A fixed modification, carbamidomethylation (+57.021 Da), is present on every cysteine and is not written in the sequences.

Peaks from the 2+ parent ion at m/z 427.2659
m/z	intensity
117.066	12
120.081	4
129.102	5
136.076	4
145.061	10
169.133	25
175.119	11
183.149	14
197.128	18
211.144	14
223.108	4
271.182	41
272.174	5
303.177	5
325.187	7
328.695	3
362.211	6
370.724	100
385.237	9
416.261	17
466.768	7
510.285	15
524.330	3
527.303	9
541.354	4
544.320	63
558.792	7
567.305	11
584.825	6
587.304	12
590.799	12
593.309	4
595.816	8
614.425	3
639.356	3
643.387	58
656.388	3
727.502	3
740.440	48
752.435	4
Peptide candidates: {"LPVQLQR": 0.90, "IPVQLQR": 0.10}
Molecular formula: C38H68N12O10 | Calculated mass: 852.5181 Da | Explained intensity: 65% | Observed mass: 852.517 Da | Stretches of unproven order: none
Identified fragments, assuming the first: 169.13 [int PV-CO]; 175.12 [y1]; 183.15 [a2]; 197.13 [int PV]; 211.14 [b2]; 303.18 [y2]; 325.19 [int PVQ]; 362.21 [y6-NH3++]; 370.72 [y6++]; 416.26 [y3]; 544.32 [y4]; 643.39 [y5]; 740.44 [y6]

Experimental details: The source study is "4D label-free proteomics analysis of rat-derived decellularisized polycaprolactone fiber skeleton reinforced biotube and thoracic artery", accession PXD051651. Species of origin: Rattus norvegicus. Sample details: material: decellularized polycaprolactone fiber reinforced biotube. Protease: trypsin. The fragmentation method was HCD, and the measurements were made on Orbitrap Fusion.